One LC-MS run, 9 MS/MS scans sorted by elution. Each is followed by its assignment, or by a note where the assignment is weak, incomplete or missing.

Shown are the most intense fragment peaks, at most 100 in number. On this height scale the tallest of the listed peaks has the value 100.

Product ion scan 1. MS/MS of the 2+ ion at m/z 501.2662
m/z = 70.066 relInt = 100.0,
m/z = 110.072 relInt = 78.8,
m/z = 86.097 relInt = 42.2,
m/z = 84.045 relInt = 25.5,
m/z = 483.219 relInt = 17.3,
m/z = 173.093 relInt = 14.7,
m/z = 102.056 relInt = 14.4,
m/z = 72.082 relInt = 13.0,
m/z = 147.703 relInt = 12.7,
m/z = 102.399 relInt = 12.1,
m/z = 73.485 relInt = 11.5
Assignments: -
Leading candidate: unknown
Observed mass: 1000.518 Da

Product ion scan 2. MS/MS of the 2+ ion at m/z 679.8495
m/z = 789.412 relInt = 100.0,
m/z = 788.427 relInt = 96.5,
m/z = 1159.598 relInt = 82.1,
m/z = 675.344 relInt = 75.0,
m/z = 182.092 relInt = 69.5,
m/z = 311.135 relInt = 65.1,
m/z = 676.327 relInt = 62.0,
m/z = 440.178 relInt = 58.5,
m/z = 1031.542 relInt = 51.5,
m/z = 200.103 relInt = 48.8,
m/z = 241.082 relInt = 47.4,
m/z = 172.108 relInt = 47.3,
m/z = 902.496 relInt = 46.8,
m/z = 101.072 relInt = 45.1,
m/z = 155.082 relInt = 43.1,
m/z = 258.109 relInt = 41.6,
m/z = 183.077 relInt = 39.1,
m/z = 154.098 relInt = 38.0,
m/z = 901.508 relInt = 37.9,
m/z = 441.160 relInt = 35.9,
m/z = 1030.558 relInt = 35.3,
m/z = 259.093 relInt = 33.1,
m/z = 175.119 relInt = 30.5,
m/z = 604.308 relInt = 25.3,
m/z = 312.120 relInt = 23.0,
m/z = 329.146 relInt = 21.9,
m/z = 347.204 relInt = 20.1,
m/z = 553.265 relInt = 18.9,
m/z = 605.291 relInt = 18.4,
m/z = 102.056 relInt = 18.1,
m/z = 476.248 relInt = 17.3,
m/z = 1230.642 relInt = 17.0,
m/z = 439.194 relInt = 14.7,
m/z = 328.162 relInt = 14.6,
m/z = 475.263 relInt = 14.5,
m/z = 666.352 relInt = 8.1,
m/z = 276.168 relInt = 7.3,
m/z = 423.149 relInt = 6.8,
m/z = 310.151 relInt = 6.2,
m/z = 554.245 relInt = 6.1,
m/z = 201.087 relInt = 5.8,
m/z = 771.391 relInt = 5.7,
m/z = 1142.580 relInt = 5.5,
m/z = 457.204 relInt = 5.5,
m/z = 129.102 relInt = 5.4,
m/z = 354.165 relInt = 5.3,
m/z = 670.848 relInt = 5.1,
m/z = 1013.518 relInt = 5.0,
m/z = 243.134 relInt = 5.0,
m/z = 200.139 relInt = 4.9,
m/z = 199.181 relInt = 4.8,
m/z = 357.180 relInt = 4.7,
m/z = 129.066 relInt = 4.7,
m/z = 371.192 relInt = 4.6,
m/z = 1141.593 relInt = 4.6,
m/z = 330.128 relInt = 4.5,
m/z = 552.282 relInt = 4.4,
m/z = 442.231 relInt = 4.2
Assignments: 175.119 y1 +R | 276.168 y2 +T | 347.204 y3 +A | 476.248 y4 +Q(deam) | 605.291 y5 +E | 676.327 y6 +A | 789.412 y7 +L | 902.496 y8 +I | 1031.542 y9 +E | 1159.598 y10 +Q | 1230.642 y11 +A | 200.103 b2 +QA | 328.162 b3 +Q | 457.204 b4 +E | 1013.518 y9-H2O | 1141.593 y10-H2O | 1142.580 y10-NH3 | 182.092 b2-H2O | 183.077 b2-NH3 | 310.151 b3-H2O | 311.135 b3-NH3 | 439.194 b4-H2O | 440.178 b4-NH3 | 552.282 b5-H2O | 553.265 b5-NH3 | 666.352 b6-NH3 | 101.072 a1 | 172.108 a2 | 670.848 p-H2O++ | 201.087 int. AE | 241.082 int. EQ(deam)-H2O | 243.134 int. EI | 258.109 int. QE | 259.093 int. EQ(deam) | 312.120 int. AEQ(deam)-H2O | 329.146 int. AQE | 330.128 int. AEQ(deam) | 371.192 int. QEI | 442.231 int. AQEI | 102.056 imm E
Leading candidate: QAQEILAEQ(deam)ATR
P(correct): 80%
Competing matches: QAQ(deam)EILAEQATR, probability 10%
Observed mass: 1357.684 Da

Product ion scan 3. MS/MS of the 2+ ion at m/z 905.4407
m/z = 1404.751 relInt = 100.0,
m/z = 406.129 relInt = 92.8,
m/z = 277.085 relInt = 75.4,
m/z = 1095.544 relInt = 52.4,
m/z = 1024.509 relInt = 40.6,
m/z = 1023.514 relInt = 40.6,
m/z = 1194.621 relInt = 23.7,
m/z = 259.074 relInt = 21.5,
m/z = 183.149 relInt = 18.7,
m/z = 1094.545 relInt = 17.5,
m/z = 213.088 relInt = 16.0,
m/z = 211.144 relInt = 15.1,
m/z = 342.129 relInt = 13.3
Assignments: -
Leading candidate: not identified
Observed mass: 1808.867 Da

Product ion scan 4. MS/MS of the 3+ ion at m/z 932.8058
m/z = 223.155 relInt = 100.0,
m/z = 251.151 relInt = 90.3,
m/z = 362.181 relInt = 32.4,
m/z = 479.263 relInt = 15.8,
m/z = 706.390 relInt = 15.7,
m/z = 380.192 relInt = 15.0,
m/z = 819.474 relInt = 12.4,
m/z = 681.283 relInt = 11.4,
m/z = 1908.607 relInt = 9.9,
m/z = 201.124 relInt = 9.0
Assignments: 681.283 y5 | 251.151 b2 +HI | 380.192 b3 +E | 479.263 b4 +V | 706.390 b6 +QV | 819.474 b7 +L | 362.181 b3-H2O | 223.155 a2
Leading candidate: HIEVQVLGDGLGGVVVVGDRDC(cam)SMQR picked at isotope +1
P(correct): 60%
Observed mass: 2795.396 Da (M+1 peak)

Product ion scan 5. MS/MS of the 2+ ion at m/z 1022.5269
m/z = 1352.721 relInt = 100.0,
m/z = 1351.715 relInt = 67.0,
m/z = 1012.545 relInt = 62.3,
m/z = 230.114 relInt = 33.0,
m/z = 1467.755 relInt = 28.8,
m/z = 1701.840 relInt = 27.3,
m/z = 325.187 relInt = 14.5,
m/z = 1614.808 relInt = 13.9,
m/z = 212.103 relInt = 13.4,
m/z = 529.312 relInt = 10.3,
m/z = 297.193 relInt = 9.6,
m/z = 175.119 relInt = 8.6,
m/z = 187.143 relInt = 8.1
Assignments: 175.119 y1 +R | 529.312 y5 | 1012.545 y10 | 1351.715 y13 +PEL | 230.114 b3 +AGT | 212.103 b3-H2O | 325.187 b4-H2O | 1352.721 y13 13C
Leading candidate: AGTISFDPELPEAVSGPISR picked at isotope +1
P(correct): 90%
Monoisotopic mass: 2042.0320 Da; Intensity explained: 78%; Observed mass: 2043.039 Da (M+1 peak)

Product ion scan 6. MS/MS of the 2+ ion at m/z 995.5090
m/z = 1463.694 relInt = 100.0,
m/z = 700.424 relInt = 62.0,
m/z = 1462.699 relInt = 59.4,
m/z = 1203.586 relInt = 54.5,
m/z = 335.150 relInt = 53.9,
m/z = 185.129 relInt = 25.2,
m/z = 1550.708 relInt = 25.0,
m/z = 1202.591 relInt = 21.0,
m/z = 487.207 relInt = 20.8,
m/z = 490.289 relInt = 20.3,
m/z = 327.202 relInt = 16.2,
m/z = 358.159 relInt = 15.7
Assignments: 335.150 y2 +C(cam)R | 1202.591 y11 | 1462.699 y13 +PY | 185.129 b2 +LA | 327.202 int. ALAA | 358.159 int. IED | 1203.586 y11 13C | 1463.694 y13 13C
Leading candidate: LALAASPYPSAAALIEDC(cam)R picked at isotope +1
P(correct): 60%
Observed mass: 1989.003 Da (M+1 peak)

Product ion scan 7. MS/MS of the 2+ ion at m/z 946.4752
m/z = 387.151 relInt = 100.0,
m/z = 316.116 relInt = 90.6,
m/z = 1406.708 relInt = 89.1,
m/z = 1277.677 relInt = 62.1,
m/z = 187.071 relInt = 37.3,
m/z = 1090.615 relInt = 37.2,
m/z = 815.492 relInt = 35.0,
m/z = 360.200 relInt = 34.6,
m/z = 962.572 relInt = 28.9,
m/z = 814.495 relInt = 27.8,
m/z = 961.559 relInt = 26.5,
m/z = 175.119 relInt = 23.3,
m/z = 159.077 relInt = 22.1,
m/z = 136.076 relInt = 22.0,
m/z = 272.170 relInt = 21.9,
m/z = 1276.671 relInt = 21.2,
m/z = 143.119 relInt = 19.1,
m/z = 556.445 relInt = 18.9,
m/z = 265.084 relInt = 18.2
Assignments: 175.119 y1 +R | 272.170 y2 +P | 814.495 y7 | 961.559 y8 +F | 1090.615 y9 +E | 1276.671 y10 +W | 187.071 b2 +DA | 316.116 b3 +E | 387.151 b4 +A | 159.077 a2 | 815.492 y7 13C | 1277.677 y10 13C
Leading candidate: DAEAVEWEFPVFAKPR picked at isotope +1
P(correct): 99%
Monoisotopic mass: 1889.9312 Da; Intensity explained: 69%; Observed mass: 1890.936 Da (M+1 peak)

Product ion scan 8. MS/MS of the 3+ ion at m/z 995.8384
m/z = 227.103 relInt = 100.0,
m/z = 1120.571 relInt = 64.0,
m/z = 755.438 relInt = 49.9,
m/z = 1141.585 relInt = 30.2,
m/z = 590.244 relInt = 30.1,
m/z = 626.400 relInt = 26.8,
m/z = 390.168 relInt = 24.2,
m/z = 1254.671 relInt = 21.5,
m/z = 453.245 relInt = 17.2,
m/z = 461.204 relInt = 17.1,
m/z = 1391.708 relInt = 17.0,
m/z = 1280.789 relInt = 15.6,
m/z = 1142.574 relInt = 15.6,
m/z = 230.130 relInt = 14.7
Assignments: 626.400 y6 | 755.438 y7 +E | 1141.585 y11 | 1254.671 y12 +L | 1391.708 y13 +H | 230.130 a2 | 390.168 int. PEY | 461.204 int. APEY | 590.244 int. PEYAE
Leading candidate: WAPEYAEIGAASVTFHLEAADEPVALAR picked at isotope +1
P(correct): 60%
Observed mass: 2984.493 Da (M+1 peak)

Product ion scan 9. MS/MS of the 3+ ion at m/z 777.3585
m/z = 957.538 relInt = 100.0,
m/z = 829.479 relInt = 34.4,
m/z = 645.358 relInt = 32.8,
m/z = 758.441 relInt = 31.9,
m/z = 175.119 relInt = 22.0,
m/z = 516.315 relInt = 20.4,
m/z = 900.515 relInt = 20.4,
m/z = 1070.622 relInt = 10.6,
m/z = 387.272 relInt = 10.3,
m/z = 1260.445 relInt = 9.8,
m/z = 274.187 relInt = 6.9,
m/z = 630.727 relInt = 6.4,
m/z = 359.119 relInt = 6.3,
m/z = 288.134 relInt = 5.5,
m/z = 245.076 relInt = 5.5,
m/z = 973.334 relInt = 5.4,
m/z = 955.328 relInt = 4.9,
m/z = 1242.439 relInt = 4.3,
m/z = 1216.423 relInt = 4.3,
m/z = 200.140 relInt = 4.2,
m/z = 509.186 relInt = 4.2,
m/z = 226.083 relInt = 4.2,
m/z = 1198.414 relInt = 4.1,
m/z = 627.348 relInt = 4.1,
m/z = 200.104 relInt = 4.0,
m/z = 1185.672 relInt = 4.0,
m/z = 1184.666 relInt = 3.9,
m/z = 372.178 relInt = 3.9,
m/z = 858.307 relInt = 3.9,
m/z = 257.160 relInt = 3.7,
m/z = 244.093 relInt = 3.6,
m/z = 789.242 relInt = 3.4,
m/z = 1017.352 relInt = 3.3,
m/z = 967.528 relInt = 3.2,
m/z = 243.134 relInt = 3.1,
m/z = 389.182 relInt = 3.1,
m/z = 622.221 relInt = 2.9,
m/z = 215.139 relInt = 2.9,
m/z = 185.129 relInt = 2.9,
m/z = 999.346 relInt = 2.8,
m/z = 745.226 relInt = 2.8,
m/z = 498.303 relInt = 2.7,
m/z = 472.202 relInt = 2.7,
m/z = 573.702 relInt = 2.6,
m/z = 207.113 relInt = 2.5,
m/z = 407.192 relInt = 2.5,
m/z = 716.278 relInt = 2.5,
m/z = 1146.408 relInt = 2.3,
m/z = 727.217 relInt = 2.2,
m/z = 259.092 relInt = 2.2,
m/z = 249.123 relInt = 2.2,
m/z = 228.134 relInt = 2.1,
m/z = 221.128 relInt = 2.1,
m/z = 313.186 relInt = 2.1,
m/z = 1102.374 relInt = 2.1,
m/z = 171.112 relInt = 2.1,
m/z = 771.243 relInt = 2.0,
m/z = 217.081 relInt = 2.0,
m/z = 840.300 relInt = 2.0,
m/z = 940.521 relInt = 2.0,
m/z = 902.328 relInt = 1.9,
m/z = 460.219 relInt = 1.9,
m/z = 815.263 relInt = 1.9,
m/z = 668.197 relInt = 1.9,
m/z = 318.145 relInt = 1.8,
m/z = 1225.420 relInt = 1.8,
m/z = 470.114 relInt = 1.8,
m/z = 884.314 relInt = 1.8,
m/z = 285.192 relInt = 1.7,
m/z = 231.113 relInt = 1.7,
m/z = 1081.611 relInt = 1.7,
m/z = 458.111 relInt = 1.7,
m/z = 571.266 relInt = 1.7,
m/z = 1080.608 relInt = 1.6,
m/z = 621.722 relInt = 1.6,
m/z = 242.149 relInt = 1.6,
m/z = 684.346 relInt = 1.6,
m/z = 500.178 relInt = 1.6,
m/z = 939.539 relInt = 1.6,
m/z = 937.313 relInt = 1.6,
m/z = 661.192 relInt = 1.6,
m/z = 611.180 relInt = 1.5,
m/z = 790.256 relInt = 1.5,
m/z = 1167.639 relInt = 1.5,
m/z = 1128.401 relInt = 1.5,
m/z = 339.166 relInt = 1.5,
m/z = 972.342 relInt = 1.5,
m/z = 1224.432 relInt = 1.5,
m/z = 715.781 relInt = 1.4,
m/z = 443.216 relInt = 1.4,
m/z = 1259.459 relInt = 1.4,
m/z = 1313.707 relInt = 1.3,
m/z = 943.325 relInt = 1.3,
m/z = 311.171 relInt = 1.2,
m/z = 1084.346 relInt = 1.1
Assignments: -
Leading candidate: no peptide assigned
Observed mass: 2329.054 Da

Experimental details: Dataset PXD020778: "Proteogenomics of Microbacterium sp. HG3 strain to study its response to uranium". Source species: Microbacterium sp. Sample details: strain: HG3. Protease for the digest: trypsin. Spectra from Q Exactive HF.